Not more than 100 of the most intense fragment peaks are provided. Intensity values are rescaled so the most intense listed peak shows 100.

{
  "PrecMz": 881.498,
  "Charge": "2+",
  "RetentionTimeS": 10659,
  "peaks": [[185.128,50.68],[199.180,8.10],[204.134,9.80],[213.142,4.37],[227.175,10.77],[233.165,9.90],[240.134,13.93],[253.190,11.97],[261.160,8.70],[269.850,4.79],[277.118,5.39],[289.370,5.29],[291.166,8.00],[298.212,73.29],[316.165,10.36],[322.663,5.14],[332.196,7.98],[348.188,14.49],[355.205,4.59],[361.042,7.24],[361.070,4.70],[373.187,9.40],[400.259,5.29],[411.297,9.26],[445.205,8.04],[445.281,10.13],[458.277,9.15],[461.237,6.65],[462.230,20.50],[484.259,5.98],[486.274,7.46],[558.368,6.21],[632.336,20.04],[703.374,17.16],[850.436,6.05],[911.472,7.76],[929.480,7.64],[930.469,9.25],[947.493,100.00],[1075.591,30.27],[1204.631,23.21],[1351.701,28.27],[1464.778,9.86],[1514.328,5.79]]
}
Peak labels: 204.134: y2, 291.166: y3, 348.188: y4, 462.230: y5, 632.336: y7, 703.374: y8, 850.436: y9, 947.493: y10, 1075.591: y11, 1204.631: y12, 1351.701: y13, 1464.778: y14, 185.128: b2, 298.212: b3, 411.297: b4, 558.368: b5, 445.205: y5-NH3, 929.480: y10-H2O, 930.469: y10-NH3, 199.180: int LL-CO, 227.175: int LL, 233.165: int LF-CO, 261.160: int LF, 277.118: int FE, 316.165: int PFA, 373.187: int PFAG, 486.274: int PFAGI
Matches:
#1 ALLLFEKPFAGINGSGK	99%
PTMs: none
Formula: C83H132N20O22
Theoretical neutral mass: 1760.9825 Da
Intensity explained: 81%
Bonds covered: 13 of 16
Protein match: Glutamine synthetase (glnA, Q8KCK4)
Residues: 312-328
Taxon: Chlorobaculum tepidum
Order taken from the database: A1-L2, G11-I12, G16-K17

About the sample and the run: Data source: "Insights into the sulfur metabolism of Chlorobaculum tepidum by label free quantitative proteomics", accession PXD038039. The sample derives from Chlorobaculum tepidum TLS. Recorded for this sample: material: whole cell lysate; time: 40 hours post incubation. The digestion used trypsin. Method used for fragmentation: HCD.